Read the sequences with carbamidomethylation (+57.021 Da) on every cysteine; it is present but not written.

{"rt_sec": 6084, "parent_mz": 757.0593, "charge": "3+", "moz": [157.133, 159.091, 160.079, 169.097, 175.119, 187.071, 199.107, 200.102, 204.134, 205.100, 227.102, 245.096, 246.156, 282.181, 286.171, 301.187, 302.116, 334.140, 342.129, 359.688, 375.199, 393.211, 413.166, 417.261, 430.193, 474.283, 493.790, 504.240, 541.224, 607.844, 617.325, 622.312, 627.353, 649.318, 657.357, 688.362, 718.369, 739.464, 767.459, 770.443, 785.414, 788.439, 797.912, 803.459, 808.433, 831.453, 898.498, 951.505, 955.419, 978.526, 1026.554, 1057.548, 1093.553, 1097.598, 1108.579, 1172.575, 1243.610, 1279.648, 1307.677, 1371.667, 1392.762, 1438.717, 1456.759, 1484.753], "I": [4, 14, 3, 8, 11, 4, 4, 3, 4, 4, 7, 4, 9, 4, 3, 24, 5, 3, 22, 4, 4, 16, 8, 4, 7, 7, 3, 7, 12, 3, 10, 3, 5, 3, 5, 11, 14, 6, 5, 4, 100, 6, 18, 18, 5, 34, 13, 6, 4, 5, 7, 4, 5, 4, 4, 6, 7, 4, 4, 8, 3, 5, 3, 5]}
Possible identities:
#1 RLFGPM(ox)IPEDAQLPAIEEAR | 99%
Molecular formula: C100H161N27O31S
Theoretical neutral mass: 2268.1573 Da
Error: -0.5 ppm
Bonds covered: 16 of 19
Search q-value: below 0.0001
Stretches of unproven order: R1-F3, P8-E9
Assignments:
y1: 175.12
y2: 246.16
y3: 375.20
y4: 504.24
y5: 617.33
y6: 688.36
y7: 785.41
y7²⁺: 393.21
y8: 898.50
y9: 1026.55
y10: 1097.60
y13: 1438.72
b3: 417.26
b4: 474.28
b5²⁺: 286.17
b6: 718.37
b6²⁺: 359.69
b7: 831.45
b9: 1057.55
b10: 1172.58
b11: 1243.61
b11²⁺: 622.31
b12: 1371.67
b13: 1484.75
b7-CH4SO: 767.46
b10-CH4SO: 1108.58
b12-CH4SO: 1307.68
a7: 803.46
a13: 1456.76
internal PA: 169.10
internal DA: 187.07
internal PE-CO: 199.11
internal AQ: 200.10
internal PE: 227.10
internal PM(ox): 245.10
internal LPA: 282.18
internal GPM(ox): 302.12
internal PED: 342.13
internal PEDA: 413.17
internal PEDAQ: 541.22

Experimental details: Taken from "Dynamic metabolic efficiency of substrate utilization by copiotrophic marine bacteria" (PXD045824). Species in the dataset: Alteromonas macleodii and Ruegeria pomeroyi DSS-3. The sample: strain: DSS-3; material: cells; medium: glucose + acetate. The digesting enzyme was trypsin. Acquired on Orbitrap Fusion.